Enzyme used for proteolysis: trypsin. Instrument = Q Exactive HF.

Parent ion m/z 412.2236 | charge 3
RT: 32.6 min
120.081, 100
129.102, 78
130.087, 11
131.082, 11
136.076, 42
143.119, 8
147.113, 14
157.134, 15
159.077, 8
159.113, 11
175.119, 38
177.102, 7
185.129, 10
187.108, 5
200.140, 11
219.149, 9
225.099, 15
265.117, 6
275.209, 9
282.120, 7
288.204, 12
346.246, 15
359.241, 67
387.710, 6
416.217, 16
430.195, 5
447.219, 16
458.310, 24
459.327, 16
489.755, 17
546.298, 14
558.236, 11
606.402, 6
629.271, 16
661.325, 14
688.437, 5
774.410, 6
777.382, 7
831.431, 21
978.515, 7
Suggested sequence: SHGFEAFLAKK
Assignment confidence: 0.99
Modified residues: none | Error: -1.3 ppm | Backbone bonds with an ion: 8 of 10 | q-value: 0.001 | Observed mass: 1233.649 Da
Marked peaks: 120.081: immonium F; 129.102: y1-H2O; 130.087: y1-NH3; 147.113: y1; 225.099: b2; 275.209: y2; 282.120: b3; 346.246: y3; 459.327: y4; 558.236: b5; 606.402: y5; 629.271: b6